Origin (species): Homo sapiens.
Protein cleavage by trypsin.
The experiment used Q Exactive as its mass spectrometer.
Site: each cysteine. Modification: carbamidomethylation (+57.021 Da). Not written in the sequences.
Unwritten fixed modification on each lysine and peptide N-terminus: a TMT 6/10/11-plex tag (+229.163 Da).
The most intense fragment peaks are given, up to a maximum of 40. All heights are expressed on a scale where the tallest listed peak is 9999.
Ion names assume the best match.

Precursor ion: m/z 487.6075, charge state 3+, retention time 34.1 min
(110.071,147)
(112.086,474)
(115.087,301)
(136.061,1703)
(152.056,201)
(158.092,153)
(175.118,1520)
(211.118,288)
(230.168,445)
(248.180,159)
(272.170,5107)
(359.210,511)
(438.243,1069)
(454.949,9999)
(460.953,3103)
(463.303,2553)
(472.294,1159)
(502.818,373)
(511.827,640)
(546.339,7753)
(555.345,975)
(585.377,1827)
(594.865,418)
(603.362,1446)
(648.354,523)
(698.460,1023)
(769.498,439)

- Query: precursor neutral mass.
  Take the m/z, subtract 1.00728, multiply what remains by 3, and you get 1459.801 Da.

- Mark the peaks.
  - y1, 175.118
- y2, 272.170
- b1, 359.210
- b2, 472.294
- b3, 585.377
- b4, 698.460
- b5, 769.498
- b6^2+, 463.303
- b7^2+, 511.827
- y1-NH3, 158.092
- y4-H3PO4, 438.243
- b7-H2O^2+, 502.818
- b8-H3PO4^2+, 546.339
- b9-H3PO4^2+, 594.865
- precursor-H3PO4^3+, 454.949
- immonium R-NH3, 112.086
- cleaved tag, 230.168

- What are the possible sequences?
  ELLLARPS(+79.97)PR
Match confidence: confident, 99%
Also possible: none found

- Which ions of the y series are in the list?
  y1 and y2.

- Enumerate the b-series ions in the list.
  b1, b2, b3, b4, b5, b6 and b7.

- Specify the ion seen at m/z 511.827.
  m/z 511.827: b7^2+, the first 7 residues (ELLLARP), charge 2+.